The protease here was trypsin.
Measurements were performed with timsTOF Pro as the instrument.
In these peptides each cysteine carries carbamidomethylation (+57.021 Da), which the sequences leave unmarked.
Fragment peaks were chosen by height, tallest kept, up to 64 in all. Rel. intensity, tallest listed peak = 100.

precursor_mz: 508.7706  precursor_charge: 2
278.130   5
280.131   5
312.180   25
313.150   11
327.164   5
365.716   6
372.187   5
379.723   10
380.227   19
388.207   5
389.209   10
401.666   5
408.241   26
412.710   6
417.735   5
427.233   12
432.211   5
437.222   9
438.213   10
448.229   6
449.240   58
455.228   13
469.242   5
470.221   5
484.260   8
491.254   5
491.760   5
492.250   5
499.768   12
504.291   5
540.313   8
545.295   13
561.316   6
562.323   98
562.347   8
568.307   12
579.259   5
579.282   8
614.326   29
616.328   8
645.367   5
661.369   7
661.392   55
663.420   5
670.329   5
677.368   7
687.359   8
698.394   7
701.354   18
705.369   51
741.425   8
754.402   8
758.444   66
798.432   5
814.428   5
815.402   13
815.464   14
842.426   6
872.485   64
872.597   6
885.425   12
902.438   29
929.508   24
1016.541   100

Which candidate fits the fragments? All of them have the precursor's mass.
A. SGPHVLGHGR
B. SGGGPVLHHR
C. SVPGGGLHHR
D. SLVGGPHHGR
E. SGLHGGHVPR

Answer: B
For the b and y ions, the match counts are 3 for A, 14 for B, 8 for C, 2 for D and 3 for E.

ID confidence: 0.99
Fragment matches:
* 312.18 = y2
* 379.72 = y6 2+
* 388.21 = internal LHH
* 408.24 = y7 2+
* 412.71 = b9-H2O 2+
* 427.23 = a6
* 432.21 = y3-NH3
* 437.22 = b6-H2O
* 449.24 = y3
* 455.23 = b6
* 499.77 = precursor-H2O 2+
* 540.31 = a7
* 545.30 = y4-NH3
* 562.32 = y4
* 568.31 = b7
* 661.39 = y5
* 687.36 = b8-H2O
* 705.37 = b8
* 741.43 = y6-NH3
* 758.44 = y6
* 798.43 = y7-NH3
* 814.43 = a9
* 815.46 = y7
* 842.43 = b9
* 872.49 = y8
* 929.51 = y9
* 1016.54 = precursor